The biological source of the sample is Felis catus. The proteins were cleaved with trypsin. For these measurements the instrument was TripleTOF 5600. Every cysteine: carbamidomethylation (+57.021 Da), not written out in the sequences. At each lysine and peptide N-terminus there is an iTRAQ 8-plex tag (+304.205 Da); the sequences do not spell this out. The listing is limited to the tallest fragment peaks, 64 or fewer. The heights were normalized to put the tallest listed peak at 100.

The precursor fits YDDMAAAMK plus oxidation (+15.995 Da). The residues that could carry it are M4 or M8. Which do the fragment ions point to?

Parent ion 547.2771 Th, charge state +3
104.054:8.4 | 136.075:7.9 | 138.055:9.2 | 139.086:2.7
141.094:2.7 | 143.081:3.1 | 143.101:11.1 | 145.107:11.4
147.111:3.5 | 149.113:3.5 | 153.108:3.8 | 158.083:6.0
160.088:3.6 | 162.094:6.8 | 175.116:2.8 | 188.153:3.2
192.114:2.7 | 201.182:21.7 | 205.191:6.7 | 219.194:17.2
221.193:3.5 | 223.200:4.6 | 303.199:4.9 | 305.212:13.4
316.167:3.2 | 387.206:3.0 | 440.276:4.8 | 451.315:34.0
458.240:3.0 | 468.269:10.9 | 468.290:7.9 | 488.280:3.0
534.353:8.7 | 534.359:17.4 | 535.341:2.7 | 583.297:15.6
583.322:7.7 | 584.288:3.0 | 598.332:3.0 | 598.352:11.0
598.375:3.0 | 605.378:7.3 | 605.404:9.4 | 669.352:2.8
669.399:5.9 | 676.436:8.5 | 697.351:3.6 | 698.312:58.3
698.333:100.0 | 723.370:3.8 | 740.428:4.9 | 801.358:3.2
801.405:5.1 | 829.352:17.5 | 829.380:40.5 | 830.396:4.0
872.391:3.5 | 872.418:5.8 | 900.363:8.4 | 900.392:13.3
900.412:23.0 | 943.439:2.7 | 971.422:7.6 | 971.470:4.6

The site is M8, that is, YDDMAAAM(ox)K. Modification at M8 explains y2 at 598.352, b4 at 829.380 and b5 at 900.412; modification at M4 does not.

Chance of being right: 99%
Fragment annotation: imm. M 104.054, imm. Y 136.075, int(AA) 143.081, whole tag 305.212, a1 440.276, y1 451.315, b1 468.269, y2-64 534.353, b2 583.297, y2 598.352, y3 669.399, b3 698.333, y4 740.428, b4 829.380, a5 872.418, b5 900.412